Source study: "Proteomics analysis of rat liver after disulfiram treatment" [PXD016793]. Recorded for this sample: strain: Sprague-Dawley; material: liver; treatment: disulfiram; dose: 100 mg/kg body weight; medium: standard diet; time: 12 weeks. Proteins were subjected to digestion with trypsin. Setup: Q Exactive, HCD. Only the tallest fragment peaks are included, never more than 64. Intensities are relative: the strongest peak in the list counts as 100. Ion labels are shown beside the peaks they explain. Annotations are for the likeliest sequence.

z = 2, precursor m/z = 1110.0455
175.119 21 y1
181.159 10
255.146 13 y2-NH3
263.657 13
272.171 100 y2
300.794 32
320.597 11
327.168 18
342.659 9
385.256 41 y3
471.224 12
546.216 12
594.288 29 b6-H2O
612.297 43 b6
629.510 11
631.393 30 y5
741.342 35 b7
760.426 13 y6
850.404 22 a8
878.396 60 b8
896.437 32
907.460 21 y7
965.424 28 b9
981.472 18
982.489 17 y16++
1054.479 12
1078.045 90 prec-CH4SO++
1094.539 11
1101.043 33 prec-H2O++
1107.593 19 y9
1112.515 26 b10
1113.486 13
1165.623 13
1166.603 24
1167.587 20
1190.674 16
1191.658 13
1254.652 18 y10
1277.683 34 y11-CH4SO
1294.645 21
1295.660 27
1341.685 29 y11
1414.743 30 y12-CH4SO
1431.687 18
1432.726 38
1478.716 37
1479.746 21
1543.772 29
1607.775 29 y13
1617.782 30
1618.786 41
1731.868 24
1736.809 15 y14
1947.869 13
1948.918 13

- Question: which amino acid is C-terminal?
  It is arginine (R).

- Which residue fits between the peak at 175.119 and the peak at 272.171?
  A gap of 97.052 fits proline (P), residue mass 97.053.

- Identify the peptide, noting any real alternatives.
  1. (-17.03)-QSGVKEEHSFTVM(+15.99)EFVLPR (confidence 0.99)

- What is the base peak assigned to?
  m/z 272.171 = y2; the last 2 residues (PR), charge 1+.

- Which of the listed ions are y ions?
  y1, y2, y3, y5, y6, y7, y9, y10, y11, y13, y14 and y16.